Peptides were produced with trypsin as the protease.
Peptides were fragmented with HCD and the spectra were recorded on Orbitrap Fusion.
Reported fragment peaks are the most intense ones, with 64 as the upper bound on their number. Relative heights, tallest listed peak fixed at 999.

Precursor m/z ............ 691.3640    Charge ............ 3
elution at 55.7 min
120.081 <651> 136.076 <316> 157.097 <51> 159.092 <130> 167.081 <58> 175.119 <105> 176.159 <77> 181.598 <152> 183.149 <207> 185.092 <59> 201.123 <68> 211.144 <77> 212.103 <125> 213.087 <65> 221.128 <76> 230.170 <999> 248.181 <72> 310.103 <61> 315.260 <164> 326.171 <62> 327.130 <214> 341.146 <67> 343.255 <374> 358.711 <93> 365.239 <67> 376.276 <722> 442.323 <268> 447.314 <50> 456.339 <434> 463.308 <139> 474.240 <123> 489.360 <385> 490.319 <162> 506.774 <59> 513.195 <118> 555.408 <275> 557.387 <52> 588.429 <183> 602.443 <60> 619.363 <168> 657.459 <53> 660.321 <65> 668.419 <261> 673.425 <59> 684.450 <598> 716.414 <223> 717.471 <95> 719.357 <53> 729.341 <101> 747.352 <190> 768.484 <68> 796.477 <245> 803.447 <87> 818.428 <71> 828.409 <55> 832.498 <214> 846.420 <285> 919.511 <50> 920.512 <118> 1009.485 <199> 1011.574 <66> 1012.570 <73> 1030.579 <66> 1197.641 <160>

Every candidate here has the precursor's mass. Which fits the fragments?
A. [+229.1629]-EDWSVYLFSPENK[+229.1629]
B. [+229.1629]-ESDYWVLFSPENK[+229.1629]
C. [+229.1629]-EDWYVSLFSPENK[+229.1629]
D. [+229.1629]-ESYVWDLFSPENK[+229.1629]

Answer: A ([+229.1629]-EDWSVYLFSPENK[+229.1629]). Matched b and y ion counts: 11 for A, 7 for B, 9 for C and 7 for D.

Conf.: firm
Peak labels: 230.170 -> intact tag, 376.276 -> y1, 120.081 -> immonium F, 136.076 -> immonium Y, 846.420 -> b5, 716.414 -> y4, 1009.485 -> b6, 747.352 -> b4, 619.363 -> y3, 490.319 -> y2, 159.092 -> immonium W, 474.240 -> b2, 729.341 -> b4-H2O, 358.711 -> y4 2+, 803.447 -> y5, 818.428 -> a5, 341.146 -> int. PEN, 660.321 -> b3, 828.409 -> b5-H2O, 719.357 -> a4